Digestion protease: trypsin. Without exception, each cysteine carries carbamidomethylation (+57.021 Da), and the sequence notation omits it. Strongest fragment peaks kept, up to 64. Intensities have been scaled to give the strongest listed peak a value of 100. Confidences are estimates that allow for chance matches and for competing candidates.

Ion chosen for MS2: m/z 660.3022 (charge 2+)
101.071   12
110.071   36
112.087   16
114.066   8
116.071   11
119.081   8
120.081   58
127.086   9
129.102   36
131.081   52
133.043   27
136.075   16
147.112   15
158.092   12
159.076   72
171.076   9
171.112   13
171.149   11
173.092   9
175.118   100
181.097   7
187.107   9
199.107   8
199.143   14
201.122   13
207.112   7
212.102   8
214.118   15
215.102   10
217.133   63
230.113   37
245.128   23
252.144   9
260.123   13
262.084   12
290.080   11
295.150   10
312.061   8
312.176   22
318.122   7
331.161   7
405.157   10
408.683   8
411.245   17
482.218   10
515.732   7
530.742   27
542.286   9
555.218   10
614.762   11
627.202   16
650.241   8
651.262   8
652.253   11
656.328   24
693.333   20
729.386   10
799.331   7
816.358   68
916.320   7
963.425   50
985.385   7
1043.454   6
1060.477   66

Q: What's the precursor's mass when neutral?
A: By the relation M = (m/z − 1.00728) × 2, M is 1318.590 Da.

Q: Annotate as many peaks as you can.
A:
mz,ion
175.118,y1
312.176,y2
411.245,y3
542.286,y4
656.328,y5
816.358,y6
408.683,y6 2+
963.425,y7
482.218,y7 2+
1060.477,y8
530.742,y8 2+
159.076,b2
260.123,b3
158.092,y1-NH3
295.150,y2-NH3
799.331,y6-NH3
1043.454,y8-NH3
131.081,a2
171.112,int TP-CO
173.092,int AT
181.097,int TP-H2O
199.107,int TP
217.133,int PF-CO
245.128,int PF
405.157,int PFC
650.241,int PFCNM
110.071,imm. H
112.087,imm. R-NH3
120.081,imm. F
133.043,imm. C(cam)

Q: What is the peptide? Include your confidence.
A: SATPFCNMVHR
Confidence: 99%

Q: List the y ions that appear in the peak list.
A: y1, y2, y3, y4, y5, y6, y7 and y8.